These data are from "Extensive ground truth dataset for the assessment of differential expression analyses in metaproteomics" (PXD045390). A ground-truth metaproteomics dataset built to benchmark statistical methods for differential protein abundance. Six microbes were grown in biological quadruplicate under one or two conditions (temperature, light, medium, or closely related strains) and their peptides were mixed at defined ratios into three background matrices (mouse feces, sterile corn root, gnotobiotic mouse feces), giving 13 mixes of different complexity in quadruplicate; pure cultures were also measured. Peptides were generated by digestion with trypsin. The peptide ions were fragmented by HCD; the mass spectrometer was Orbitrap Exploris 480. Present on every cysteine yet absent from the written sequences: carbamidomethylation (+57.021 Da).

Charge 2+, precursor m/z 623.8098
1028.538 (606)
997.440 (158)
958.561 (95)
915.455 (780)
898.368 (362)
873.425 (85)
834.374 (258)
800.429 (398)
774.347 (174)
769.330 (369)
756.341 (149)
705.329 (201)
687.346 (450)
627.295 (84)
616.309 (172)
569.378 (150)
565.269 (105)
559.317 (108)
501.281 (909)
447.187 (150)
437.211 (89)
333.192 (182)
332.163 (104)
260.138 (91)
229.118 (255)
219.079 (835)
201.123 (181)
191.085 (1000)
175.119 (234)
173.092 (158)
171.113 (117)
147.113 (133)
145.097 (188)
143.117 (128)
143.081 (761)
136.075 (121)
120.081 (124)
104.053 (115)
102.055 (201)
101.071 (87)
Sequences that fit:
1. SMLDLADPAWK	confident
Modified residues: none; Chemical formula: C56H87N13O17S; Monoisotopic mass: 1245.6064 Da; Bonds covered: 8 of 10; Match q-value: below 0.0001; Order taken from the database: S1-M2, P8-A9
Ion assignments: 147.113: y1, 333.192: y2, 501.281: y4, 616.309: y5, 687.346: y6, 800.429: y7, 915.455: y8, 1028.538: y9, 219.079: b2, 332.163: b3, 447.187: b4, 191.085: a2, 201.123: internal LD-CO, 229.118: internal LD, 104.053: M immonium
Further peaks fit a co-eluting peptide: TAETELEVVEGM[Oxidation]QFDR [z=3] - 173.092: b2, 175.119: y1, 437.211: y3, 565.269: y4, 769.330: y6, 774.347: b7, 898.368: y7, 997.440: y8